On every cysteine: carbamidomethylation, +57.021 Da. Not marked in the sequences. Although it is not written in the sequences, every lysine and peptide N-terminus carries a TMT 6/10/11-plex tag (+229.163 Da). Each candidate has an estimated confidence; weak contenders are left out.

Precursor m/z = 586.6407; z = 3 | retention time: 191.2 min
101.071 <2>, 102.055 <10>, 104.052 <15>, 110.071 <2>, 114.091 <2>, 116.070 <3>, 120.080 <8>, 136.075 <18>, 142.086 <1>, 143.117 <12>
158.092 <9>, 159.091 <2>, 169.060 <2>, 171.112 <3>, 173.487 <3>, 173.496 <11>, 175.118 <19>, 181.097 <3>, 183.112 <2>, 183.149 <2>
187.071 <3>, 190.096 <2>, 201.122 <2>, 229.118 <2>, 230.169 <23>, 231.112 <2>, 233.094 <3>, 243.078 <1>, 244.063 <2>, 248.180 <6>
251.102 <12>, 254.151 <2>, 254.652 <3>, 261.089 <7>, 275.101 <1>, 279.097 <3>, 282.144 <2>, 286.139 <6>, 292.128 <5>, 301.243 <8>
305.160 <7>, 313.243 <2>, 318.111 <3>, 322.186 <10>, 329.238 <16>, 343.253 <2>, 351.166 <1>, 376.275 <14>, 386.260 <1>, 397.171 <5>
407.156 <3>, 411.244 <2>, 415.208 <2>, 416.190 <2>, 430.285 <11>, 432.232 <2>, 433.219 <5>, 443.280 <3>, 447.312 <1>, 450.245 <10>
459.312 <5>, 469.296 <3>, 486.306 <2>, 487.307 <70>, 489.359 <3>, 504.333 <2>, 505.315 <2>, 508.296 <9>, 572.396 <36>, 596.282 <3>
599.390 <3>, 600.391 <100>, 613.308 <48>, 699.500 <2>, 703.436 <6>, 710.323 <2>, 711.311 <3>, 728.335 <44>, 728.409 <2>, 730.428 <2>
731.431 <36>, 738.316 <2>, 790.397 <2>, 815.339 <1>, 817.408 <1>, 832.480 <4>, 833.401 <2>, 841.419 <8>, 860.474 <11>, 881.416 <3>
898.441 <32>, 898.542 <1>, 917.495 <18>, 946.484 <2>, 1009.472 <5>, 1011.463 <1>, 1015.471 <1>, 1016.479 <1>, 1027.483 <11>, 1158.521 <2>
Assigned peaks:
101.07: Q immonium
102.06: E immonium
104.05: M immonium
120.08: F immonium
136.08: Y immonium
143.12: int. GL-CO
158.09: y1-NH3
169.06: int. EG-H2O
171.11: int. GL
175.12: y1
187.07: int. EG
201.12: int. LD-CO
229.12: int. LD
230.17: cleaved tag
233.09: int. ME-CO
243.08: int. ME-H2O
251.10: int. DY-CO
261.09: int. ME
279.10: int. DY
286.14: int. GLD
292.13: int. YQ
301.24: a1
305.16: y2-NH3
318.11: int. MEG
322.19: y2
329.24: b1
407.16: int. DYQ
430.29: b2
432.23: y3-H2O
433.22: y3-NH3
450.25: y3
459.31: a3
469.30: b3-H2O
487.31: b3
572.40: a4
596.28: y4-NH3
600.39: b4
613.31: y4
703.44: a5
710.32: y5-H2O
711.31: y5-NH3
728.34: y5
731.43: b5
832.48: a6
841.42: y6
860.47: b6
881.42: y7-NH3
898.44: y7
917.50: b7
1009.47: y8-H2O
1027.48: y8
1158.52: y9
Matches:
#1 VTGLMEGLDYQFR (prob. 99%)
Modifications: only the fixed ones
Formula: C76[13C]4H125N18[15N]O23S
Mass error: -1.0 ppm
Bonds covered: 12 of 12
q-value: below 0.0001
Neutral mass: 1756.900 Da

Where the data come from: The sample analysed here came from Sus scrofa domesticus. The sample: strain: Large White; material: myocardial tissue. Peptides were generated by digestion with trypsin. Spectra were recorded on Orbitrap Fusion using HCD fragmentation.